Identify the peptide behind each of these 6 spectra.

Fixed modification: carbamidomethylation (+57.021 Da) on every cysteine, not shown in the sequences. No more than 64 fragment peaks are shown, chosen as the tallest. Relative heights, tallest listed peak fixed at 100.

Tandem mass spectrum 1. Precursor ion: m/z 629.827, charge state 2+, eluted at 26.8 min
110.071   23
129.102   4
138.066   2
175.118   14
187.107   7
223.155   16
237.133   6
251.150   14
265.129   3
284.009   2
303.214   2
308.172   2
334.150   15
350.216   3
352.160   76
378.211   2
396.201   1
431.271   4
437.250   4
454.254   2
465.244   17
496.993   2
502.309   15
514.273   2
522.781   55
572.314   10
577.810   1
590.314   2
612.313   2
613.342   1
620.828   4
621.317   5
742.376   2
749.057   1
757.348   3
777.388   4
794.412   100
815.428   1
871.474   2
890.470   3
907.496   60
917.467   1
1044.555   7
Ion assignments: 110.071 is imm(H); 175.118 is y(1); 187.107 is a(2); 223.155 is internal-HI-CO; 237.133 is internal-VH; 251.150 is internal-HI; 303.214 is y(2); 334.150 is b(3)-H2O; 350.216 is internal-VHI; 352.160 is b(3); 431.271 is y(3); 437.250 is a(4); 454.254 is y(7)(2+); 465.244 is b(4); 502.309 is y(4); 514.273 is y(8)-NH3(2+); 522.781 is y(8)(2+); 572.314 is y(9)(2+); 613.342 is y(5)-H2O; 620.828 is precursor-H2O(2+); 621.317 is precursor-NH3(2+); 757.348 is b(6); 777.388 is y(6)-NH3; 794.412 is y(6); 890.470 is y(7)-NH3; 907.496 is y(7); 1044.555 is y(8)
Assignment: DVHIYEAQKR (prob. 0.99)
Chemical formula: C55H87N17O17
Precursor neutral mass: 1257.639 Da

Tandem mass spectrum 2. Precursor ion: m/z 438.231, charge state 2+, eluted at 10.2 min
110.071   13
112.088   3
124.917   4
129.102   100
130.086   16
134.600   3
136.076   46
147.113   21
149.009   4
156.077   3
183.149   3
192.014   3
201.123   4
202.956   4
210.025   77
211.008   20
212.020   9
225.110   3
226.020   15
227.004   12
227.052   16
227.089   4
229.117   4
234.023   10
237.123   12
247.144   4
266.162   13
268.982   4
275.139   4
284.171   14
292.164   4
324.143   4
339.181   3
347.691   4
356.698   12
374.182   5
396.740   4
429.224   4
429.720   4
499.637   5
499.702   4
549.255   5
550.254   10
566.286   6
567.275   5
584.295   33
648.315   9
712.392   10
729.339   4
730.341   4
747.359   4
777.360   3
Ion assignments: 110.071 is imm(H); 129.102 is y(1)-H2O; 130.086 is y(1)-NH3; 136.076 is imm(Y); 147.113 is y(1); 266.162 is y(2)-H2O; 275.139 is b(2)-NH3; 284.171 is y(2); 292.164 is b(2); 374.182 is y(5)(2+); 429.224 is b(3); 429.720 is precursor-NH3(2+); 566.286 is y(4)-H2O; 567.275 is y(4)-NH3; 584.295 is y(4); 729.339 is b(5); 730.341 is y(5)-NH3; 747.359 is y(5)
Assignment: KYHYHK (prob. 0.95)
Chemical formula: C42H58N12O9
Precursor neutral mass: 874.447 Da

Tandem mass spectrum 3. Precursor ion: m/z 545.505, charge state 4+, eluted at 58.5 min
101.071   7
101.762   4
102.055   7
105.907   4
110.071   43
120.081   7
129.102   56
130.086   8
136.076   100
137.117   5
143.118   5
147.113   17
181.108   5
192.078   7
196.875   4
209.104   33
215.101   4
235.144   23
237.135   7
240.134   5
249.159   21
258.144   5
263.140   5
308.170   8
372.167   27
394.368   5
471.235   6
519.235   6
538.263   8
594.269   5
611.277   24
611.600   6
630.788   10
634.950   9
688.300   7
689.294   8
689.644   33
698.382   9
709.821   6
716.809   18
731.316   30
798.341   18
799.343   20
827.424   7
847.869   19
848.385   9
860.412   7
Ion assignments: 101.071 is imm(Q); 102.055 is imm(E); 110.071 is imm(H); 129.102 is y(1)-H2O; 130.086 is y(1)-NH3; 136.076 is imm(Y); 147.113 is y(1); 181.108 is internal-AH-CO; 209.104 is internal-AH; 235.144 is internal-VY-CO; 237.135 is internal-HV; 249.159 is a(2); 258.144 is y(2)-H2O; 263.140 is internal-VY; 308.170 is internal-AHV; 372.167 is internal-YAH; 471.235 is internal-YAHV; 519.235 is y(4); 611.277 is y(16)(3+); 630.788 is y(11)(2+); 634.950 is y(17)(3+); 688.300 is y(12)(2+); 716.809 is y(13)(2+); 731.316 is y(6); 798.341 is y(14)(2+); 847.869 is y(15)(2+)
Assignment: LYAHVYGN(deam)GQSEKPDENEK (prob. 0.98)
Chemical formula: C94H139N25O35
Precursor neutral mass: 2177.991 Da

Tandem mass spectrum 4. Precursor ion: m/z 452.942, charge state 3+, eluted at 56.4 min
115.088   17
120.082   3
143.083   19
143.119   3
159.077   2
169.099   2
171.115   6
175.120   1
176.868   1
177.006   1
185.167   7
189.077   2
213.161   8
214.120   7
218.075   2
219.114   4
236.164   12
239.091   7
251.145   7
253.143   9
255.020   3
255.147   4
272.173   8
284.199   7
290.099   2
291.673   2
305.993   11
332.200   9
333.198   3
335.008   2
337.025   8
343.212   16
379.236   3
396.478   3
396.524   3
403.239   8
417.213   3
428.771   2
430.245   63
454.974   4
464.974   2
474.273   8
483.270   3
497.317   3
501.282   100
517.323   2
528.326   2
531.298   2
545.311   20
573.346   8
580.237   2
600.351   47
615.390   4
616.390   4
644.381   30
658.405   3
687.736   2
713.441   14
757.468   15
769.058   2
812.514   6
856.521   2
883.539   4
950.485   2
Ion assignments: 115.088 is a(2); 120.082 is imm(F); 143.083 is b(2); 143.119 is internal-AV-CO; 159.077 is internal-AS; 169.099 is internal-AP; 171.115 is internal-AV; 175.120 is y(1); 185.167 is internal-VL-CO; 213.161 is internal-VL; 214.120 is b(3); 219.114 is internal-AF; 251.145 is y(5)(2+); 255.147 is y(2)-NH3; 272.173 is y(2); 284.199 is internal-LAV; 291.673 is y(6)-H2O(2+); 332.200 is internal-AFL; 343.212 is y(3); 403.239 is internal-AAFL; 430.245 is y(4); 474.273 is b(5); 483.270 is y(5)-H2O; 501.282 is y(5); 545.311 is b(6); 600.351 is y(6); 616.390 is a(7); 644.381 is b(7); 713.441 is y(7); 757.468 is b(8); 812.514 is y(8); 883.539 is y(9)
Assignment: AAAFLAVLVASAPR (prob. 0.99)
Chemical formula: C63H105N17O16
Precursor neutral mass: 1355.804 Da

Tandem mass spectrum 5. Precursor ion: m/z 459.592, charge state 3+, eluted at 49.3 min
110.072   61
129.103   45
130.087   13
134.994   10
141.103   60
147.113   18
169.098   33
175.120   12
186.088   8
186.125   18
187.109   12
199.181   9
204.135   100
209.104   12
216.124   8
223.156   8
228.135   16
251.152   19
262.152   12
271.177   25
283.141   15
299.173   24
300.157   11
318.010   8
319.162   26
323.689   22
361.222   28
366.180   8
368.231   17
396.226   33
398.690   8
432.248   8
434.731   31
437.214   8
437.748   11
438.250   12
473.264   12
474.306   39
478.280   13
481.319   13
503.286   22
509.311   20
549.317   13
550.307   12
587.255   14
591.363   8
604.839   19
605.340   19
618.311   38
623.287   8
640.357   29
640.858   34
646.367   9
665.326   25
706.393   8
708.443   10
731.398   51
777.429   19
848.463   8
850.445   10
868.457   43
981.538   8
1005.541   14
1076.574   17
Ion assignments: 110.072 is imm(H); 129.103 is y(1)-H2O; 130.087 is y(1)-NH3; 141.103 is a(2); 147.113 is y(1); 169.098 is b(2); 186.088 is internal-AGG; 186.125 is y(2)-H2O; 187.109 is y(2)-NH3; 204.135 is y(2); 223.156 is internal-IH-CO; 228.135 is internal-GGL; 251.152 is internal-IH; 283.141 is b(4); 299.173 is internal-AGGL; 300.157 is internal-LDA; 319.162 is y(3); 323.689 is b(7)(2+); 366.180 is internal-HLD; 368.231 is a(5); 396.226 is b(5); 432.248 is y(4); 434.731 is y(8)(2+); 437.214 is internal-HLDA; 437.748 is b(9)(2+); 438.250 is b(9)(2+) 13C; 473.264 is b(10)(2+); 481.319 is a(6); 503.286 is y(5); 509.311 is b(6); 604.839 is y(12)(2+); 605.340 is y(12)(2+) 13C; 618.311 is y(6); 640.357 is y(13)(2+); 640.858 is y(13)(2+) 13C; 646.367 is b(7); 731.398 is y(7); 850.445 is y(8)-H2O; 868.457 is y(8); 981.538 is y(9)
Assignment: PAGGLIHLDALDGK (prob. 0.99)
Chemical formula: C61H101N17O19
Precursor neutral mass: 1375.754 Da

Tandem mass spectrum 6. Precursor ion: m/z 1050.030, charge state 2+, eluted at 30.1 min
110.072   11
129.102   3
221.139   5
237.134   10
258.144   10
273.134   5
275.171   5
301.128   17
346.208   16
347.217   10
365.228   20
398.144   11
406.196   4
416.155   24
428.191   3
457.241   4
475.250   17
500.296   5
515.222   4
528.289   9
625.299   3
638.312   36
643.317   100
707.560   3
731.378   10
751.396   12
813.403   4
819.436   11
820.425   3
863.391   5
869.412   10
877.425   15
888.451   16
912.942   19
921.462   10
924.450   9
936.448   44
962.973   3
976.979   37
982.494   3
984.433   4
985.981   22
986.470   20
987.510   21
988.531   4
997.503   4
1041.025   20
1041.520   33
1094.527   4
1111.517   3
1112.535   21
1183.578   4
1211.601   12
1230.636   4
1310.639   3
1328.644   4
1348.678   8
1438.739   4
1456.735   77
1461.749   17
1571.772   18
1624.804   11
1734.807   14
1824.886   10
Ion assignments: 110.072 is imm(H); 129.102 is y(1)-H2O; 237.134 is internal-VH; 258.144 is y(2)-NH3; 273.134 is internal-HY-CO; 275.171 is y(2); 301.128 is internal-HY; 346.208 is y(3); 347.217 is b(3)-H2O; 365.228 is b(3); 406.196 is internal-IYE; 416.155 is internal-HYD; 457.241 is y(4)-H2O; 475.250 is y(4); 500.296 is a(4); 515.222 is internal-VHYD; 528.289 is b(4); 625.299 is b(5)-H2O; 638.312 is y(5); 643.317 is b(5); 731.378 is b(12)(2+); 751.396 is y(6); 869.412 is b(7); 877.425 is b(14)(2+); 888.451 is y(7); 912.942 is b(15)(2+); 936.448 is y(15)(2+); 976.979 is b(16)(2+); 985.981 is y(16)(2+); 987.510 is y(8); 997.503 is b(8); 1041.025 is precursor-H2O(2+); 1041.520 is precursor-NH3(2+); 1094.527 is b(9)-H2O; 1112.535 is b(9); 1211.601 is b(10); 1230.636 is y(10); 1348.678 is b(11); 1438.739 is y(12)-H2O; 1456.735 is y(12); 1461.749 is b(12); 1571.772 is y(13); 1624.804 is b(13); 1734.807 is y(14); 1824.886 is b(15)
Assignment: KVHYDPEKDVHIYEAQK (prob. 0.99)
Chemical formula: C95H143N25O29
Precursor neutral mass: 2098.045 Da

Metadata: Sample species: Homo sapiens. Enzyme used for proteolysis: trypsin. Fragmentation = HCD.